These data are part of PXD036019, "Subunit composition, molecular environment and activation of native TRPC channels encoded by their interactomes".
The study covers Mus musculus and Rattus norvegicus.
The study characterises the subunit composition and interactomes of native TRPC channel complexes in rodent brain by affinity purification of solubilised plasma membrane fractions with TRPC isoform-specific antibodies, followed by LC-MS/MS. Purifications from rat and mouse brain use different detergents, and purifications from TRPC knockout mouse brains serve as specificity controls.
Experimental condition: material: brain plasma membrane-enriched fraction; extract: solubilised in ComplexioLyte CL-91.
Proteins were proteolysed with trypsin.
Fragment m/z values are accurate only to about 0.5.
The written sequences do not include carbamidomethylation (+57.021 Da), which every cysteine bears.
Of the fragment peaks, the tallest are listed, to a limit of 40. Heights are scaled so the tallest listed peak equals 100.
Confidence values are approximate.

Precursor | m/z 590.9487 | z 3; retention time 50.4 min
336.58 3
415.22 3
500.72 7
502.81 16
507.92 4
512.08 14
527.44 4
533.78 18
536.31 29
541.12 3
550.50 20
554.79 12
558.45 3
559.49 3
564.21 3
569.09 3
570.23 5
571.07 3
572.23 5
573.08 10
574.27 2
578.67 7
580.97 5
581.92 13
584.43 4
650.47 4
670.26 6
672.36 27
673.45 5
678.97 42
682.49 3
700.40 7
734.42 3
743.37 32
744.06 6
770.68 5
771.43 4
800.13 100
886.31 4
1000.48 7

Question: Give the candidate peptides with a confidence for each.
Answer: TALEGEVGKDVCSSYR
Reliability: 99%

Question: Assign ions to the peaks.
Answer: 415.22: b4, 500.72: b10(2+), 507.92: y8(2+), 512.08: y4, 533.78: y14(3+), 536.31: y9(2+), 550.50: b11(2+), 650.47: y11(2+), 672.36: y5, 673.45: y5 isotope, 678.97: y12(2+), 700.40: b7, 743.37: y13(2+), 771.43: y6, 800.13: y14(2+), 886.31: y7, 1000.48: b10

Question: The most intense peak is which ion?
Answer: m/z 800.13, ion y14(2+), the last 14 residues (LEGEVGKDVCSSYR), charge 2+.

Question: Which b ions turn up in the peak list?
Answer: b4, b7, b10 and b11.

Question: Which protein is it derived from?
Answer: Membrane-associated guanylate kinase, WW and PDZ domain-containing protein 3 (Magi3, Q9JK71, Rattus norvegicus), residues 975 to 990; number of other genes with the same peptide: 1.